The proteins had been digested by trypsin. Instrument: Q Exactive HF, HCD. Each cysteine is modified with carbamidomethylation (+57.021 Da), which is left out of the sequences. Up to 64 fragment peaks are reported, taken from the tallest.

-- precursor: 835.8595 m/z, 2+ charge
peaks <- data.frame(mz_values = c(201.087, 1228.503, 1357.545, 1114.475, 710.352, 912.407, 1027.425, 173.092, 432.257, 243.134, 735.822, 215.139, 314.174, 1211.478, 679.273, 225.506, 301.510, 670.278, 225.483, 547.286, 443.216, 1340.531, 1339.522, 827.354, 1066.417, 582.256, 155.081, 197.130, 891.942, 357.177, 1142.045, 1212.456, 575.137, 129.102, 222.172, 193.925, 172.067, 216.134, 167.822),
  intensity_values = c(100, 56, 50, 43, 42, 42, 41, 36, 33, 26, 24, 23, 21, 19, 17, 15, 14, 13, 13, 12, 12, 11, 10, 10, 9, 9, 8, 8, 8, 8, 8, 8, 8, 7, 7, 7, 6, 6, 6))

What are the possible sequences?
AEIENSDSDYDREK - 99%

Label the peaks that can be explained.
201.087 b2 | 1228.503 y10 | 1357.545 y11 | 1114.475 y9 | 710.352 y5 | 912.407 y7 | 1027.425 y8 | 173.092 a2 | 432.257 y3 | 243.134 internal EI | 735.822 y12^2 | 215.139 internal EI-CO | 314.174 b3 | 1211.478 y10-NH3 | 679.273 y11^2 | 670.278 y11-H2O^2 | 547.286 y4 | 443.216 b4 | 1340.531 y11-NH3 | 1339.522 y11-H2O | 827.354 precursor-NH3^2 | 357.177 internal IEN | 129.102 y1-H2O

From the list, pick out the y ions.
y3, y4, y5, y7, y8, y9, y10, y11 and y12.

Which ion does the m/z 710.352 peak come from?
m/z 710.352 = y5; the last 5 residues (YDREK), charge 1+.

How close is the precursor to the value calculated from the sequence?
Calc. m/z 835.8606, error -1.4 ppm.

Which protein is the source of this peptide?
Chaperonin GroEL (groL, A0ABY6I7C9), residues 349 to 362.